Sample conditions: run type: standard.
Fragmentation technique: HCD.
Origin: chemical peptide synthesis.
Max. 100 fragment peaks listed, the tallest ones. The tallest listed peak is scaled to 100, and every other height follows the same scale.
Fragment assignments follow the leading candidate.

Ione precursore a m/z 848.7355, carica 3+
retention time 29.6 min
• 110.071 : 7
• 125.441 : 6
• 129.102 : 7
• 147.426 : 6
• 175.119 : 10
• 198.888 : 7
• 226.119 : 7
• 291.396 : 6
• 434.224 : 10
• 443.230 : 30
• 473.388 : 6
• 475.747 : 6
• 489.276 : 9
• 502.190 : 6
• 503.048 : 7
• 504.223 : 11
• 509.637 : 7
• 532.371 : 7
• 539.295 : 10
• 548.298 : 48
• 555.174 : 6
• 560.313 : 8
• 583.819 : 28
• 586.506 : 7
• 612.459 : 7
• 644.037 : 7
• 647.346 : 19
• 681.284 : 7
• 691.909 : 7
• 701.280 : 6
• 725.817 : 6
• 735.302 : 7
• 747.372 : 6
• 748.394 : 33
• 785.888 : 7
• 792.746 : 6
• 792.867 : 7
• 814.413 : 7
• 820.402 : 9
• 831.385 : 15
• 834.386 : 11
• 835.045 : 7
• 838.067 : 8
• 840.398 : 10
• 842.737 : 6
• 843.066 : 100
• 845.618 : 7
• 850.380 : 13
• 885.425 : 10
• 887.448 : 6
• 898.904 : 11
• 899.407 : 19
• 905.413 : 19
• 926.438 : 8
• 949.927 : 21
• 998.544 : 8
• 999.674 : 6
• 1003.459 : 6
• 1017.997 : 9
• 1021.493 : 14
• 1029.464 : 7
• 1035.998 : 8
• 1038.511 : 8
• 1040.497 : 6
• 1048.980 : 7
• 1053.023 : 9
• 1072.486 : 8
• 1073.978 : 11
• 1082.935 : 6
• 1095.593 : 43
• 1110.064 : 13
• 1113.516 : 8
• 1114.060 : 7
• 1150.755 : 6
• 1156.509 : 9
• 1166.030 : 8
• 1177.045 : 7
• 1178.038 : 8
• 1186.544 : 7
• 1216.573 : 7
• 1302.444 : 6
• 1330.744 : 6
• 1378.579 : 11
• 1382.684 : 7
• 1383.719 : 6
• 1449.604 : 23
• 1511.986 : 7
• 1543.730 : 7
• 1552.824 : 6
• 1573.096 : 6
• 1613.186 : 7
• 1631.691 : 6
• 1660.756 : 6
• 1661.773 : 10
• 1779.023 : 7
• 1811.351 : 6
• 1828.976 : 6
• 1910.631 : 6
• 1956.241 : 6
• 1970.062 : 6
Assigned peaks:
immonium H 110.071
y(1) 175.119
y(9)-H2O 2+ 434.224
y(9) 2+ 443.230
y(5) 489.276
b(4) 504.223
y(11)-H2O 2+ 539.295
y(11) 2+ 548.298
y(6) 560.313
y(12) 2+ 583.819
y(7) 647.346
b(13)-NH3 2+ 681.284
b(7) 735.302
y(8) 748.394
y(16) 2+ 820.402
y(17)-NH3 2+ 840.398
precursor-H2O 3+ 842.737
precursor-NH3 3+ 843.066
b(17) 2+ 898.904
b(17) 2+ isotope 899.407
b(9) 905.413
y(10) 998.544
y(11) 1095.593
b(22) 2+ 1113.516
b(13) 1378.579
y(14) 1382.684
b(14) 1449.604
Putative IDs:
  TRMDSSGLGPC[Carbamidomethyl]SEAPLHTSAGLSGR, very high, 99%
Formula: C102H170N34O38S2
Bonds covered: 14 of 24